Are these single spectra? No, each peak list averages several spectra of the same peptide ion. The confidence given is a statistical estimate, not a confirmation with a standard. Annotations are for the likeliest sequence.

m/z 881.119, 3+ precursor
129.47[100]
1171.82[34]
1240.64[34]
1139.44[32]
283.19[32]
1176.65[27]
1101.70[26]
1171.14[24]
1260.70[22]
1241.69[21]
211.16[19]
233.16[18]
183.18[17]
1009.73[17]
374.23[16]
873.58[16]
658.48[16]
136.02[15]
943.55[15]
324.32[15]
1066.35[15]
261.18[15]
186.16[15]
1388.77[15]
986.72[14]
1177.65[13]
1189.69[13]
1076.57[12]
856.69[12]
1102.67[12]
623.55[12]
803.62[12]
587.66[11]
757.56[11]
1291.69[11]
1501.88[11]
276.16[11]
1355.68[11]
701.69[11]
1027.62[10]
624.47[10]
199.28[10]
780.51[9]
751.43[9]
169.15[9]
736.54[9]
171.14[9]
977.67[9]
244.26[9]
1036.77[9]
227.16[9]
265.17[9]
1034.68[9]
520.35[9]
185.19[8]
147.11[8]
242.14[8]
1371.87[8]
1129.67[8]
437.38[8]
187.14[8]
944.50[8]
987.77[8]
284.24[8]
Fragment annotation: 136.02 Imm-Y, 147.11 y(1), 276.16 y(2), 283.19 b(3)-H2O, 520.35 y(4), 587.66 b(11)++, 701.69 b(13)++, 780.51 y(6), 803.62 y(13)++, 943.55 y(7), 944.50 y(7) iso1, 1009.73 y(17)++, 1036.77 b(10), 1066.35 y(18)++, 1171.14 y(20)++, 1240.64 y(10), 1241.69 y(10) iso1, 1355.68 y(11)
Sequences that fit:
1) DGKPIIIEGIHLDPSIYLM[+15.9949]DEEK: 99%
Monoisotopic mass: 2640.3357 Da
Share of listed intensity explained: 28%
Bond coverage: 12 of 22

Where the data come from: Material from Zea mays was analysed. Peptide fragmentation: HCD. The fragment scans are low resolution (about ±0.5 m/z).